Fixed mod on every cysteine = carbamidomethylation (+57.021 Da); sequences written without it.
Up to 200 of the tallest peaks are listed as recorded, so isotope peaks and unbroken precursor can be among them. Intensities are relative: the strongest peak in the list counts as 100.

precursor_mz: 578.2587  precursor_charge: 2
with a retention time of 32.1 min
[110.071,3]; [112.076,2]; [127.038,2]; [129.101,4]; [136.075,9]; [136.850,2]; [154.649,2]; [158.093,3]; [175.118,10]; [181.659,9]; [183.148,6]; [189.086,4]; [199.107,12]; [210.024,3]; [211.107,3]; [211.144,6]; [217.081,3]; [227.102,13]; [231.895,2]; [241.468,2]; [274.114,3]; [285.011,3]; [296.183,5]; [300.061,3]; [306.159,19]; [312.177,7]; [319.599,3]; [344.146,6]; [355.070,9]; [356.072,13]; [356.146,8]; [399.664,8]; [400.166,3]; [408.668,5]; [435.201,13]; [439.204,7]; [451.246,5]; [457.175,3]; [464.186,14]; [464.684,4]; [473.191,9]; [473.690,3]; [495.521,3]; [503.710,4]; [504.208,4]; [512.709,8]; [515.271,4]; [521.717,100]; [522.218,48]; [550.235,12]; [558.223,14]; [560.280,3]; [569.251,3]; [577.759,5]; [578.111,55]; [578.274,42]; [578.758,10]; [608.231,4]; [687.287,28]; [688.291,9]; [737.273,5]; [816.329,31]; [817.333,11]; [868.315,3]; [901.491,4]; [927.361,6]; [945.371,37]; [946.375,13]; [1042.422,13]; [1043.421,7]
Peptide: LPEEHDEMR [99%]
Matched intensity: 65%; Bonds covered: 8 of 8; From protein: Probable acyl-CoA dehydrogenase FadE25 (fadE25, P9WQG1); Measured neutral mass: 1154.503 Da; Stretches of unproven order: none
Peak assignments: y1+ at 175.118, y2+ at 306.159, y3+ at 435.201, y4+ at 550.235, y5+ at 687.287, y5++ at 344.146, y6+ at 816.329, y6++ at 408.668, y7+ at 945.371, y7++ at 473.191, y8+ at 1042.422, y8++ at 521.717, b2+ at 211.144, y1-NH3+ at 158.093, y6-H2O++ at 399.664, y7-H2O+ at 927.361, y7-H2O++ at 464.186, y8-H2O++ at 512.709, a2+ at 183.148, p-H2O++ at 569.251, PE-CO internal at 199.107, PE internal at 227.102, PEE internal at 356.146, PEEHD internal at 608.231, PEEHDE internal at 737.273, immonium H at 110.071, y6-H2O++ M+1 at 400.166, y7-H2O++ M+1 at 464.684, y7++ M+1 at 473.690, y8++ M+1 at 522.218, y5+ M+1 at 688.291, y6+ M+1 at 817.333, y7+ M+1 at 946.375, y8+ M+1 at 1043.421

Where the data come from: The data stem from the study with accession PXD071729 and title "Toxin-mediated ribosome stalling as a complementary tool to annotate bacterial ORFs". The sample derives from Mycobacterium tuberculosis H37Rv. The proteins underwent trypsin digestion. The mass spectrometer was Orbitrap Eclipse.